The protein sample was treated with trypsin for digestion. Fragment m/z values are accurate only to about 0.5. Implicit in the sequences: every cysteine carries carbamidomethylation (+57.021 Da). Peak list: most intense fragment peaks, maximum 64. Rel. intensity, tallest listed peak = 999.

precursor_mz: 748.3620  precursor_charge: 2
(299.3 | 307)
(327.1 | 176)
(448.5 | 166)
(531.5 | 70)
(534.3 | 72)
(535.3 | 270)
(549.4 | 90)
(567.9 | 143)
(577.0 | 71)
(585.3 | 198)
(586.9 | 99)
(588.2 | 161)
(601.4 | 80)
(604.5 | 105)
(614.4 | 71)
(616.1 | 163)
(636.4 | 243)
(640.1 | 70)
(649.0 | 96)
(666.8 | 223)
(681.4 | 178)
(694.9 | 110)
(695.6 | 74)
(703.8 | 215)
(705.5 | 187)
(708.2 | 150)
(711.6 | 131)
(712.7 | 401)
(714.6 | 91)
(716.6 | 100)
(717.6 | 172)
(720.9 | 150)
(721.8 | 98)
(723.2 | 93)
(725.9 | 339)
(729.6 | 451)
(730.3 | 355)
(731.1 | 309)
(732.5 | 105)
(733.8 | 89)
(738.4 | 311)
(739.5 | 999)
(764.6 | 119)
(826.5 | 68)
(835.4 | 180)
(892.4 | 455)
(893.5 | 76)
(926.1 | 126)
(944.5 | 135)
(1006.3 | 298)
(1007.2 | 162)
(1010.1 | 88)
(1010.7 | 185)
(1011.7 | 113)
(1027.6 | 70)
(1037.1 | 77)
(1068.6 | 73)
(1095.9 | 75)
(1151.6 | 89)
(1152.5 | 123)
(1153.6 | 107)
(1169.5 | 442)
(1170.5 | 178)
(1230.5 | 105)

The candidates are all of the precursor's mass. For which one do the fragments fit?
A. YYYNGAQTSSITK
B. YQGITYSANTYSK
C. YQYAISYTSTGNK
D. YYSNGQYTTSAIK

Select A (YYYNGAQTSSITK). The b and y ion matches total 13 for A, 2 for B, 2 for C and 4 for D.

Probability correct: 99%
What each peak is: 299.3 (a2) | 327.1 (b2) | 535.3 (y5) | 585.3 (y11(2+)) | 636.4 (y6) | 666.8 (y12(2+)) | 739.5 (precursor-H2O(2+)) | 835.4 (y8) | 892.4 (y9) | 893.5 (y9 iso1) | 1152.5 (y11-NH3) | 1153.6 (y11-NH3 iso1) | 1169.5 (y11) | 1170.5 (y11 iso1) | 1230.5 (b11-H2O)